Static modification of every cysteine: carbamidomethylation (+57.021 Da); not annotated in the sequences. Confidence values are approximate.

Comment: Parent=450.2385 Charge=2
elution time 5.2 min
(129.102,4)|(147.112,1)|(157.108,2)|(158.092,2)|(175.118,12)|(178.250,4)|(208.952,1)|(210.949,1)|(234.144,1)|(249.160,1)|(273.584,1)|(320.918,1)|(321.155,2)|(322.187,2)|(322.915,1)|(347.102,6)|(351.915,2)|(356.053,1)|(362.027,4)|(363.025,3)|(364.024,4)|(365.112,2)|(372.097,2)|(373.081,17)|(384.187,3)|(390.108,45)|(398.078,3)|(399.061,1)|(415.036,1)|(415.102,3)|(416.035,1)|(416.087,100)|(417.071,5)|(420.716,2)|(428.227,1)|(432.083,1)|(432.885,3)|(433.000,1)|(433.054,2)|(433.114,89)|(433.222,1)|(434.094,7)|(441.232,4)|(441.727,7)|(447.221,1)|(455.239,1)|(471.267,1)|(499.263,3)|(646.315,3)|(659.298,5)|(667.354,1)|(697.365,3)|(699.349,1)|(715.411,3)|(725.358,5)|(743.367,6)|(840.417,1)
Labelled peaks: 157.108 y1-18, 158.092 y1-17, 175.118 y1, 441.232 parent-18(2+), 441.727 parent-17(2+), 646.315 y6, 697.365 a7, 725.358 b7, 743.367 y7
Candidate peptides:
#1 RPSGVP(ox)DR [doubtful]
Neutral mass: 898.462 Da

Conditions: Source organism: Homo sapiens. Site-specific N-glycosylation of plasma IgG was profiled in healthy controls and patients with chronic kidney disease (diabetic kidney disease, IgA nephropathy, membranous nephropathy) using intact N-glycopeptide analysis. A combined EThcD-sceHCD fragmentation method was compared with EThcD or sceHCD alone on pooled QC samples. Experimental condition: run type: pooled QC. The proteins had been digested by trypsin. Instrument: Orbitrap Fusion Lumos; fragmentation: HCD.